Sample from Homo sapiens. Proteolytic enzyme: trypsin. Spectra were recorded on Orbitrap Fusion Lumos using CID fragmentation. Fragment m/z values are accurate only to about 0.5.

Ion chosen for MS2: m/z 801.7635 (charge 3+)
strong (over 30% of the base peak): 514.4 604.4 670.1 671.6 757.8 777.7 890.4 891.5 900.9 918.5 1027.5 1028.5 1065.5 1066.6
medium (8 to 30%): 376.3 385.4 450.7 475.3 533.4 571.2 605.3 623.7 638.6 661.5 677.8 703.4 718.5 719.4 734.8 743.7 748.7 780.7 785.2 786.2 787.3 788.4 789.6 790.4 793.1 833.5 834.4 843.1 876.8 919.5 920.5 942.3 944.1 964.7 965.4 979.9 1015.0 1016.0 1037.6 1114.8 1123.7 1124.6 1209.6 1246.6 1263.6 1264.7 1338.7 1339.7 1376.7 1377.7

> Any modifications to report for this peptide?
Yes, namely a TMT 6/10/11-plex tag on the N-terminus, carbamidomethylation on C3 and a TMT 6/10/11-plex tag on K17.

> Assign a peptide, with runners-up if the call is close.
[TMT6plex]-NLC[Carbamidomethyl]TSLFPTIHGNDEVK[TMT6plex]
Estimated confidence: near certain, 99%

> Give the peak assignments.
{"y(1)+": 376.3, "y(2)+": 475.3, "y(7)++": 514.4, "y(3)+": 604.4, "y(3)+ iso1": 605.3, "y(10)++": 670.1, "y(4)+": 719.4, "y(11)++": 743.7, "b(11)++": 757.8, "b(12)++": 786.2, "y(5)+": 833.5, "b(13)++": 843.1, "y(6)+": 890.4, "y(6)+ iso1": 891.5, "b(14)++": 900.9, "b(6)+": 918.5, "b(6)+ iso1": 919.5, "b(16)++": 1015.0, "y(7)+": 1027.5, "y(7)+ iso1": 1028.5, "a(7)+": 1037.6, "b(7)+": 1065.5, "b(7)+ iso1": 1066.6, "b(9)+": 1263.6, "b(9)+ iso1": 1264.7, "y(10)+": 1338.7, "b(10)+": 1376.7}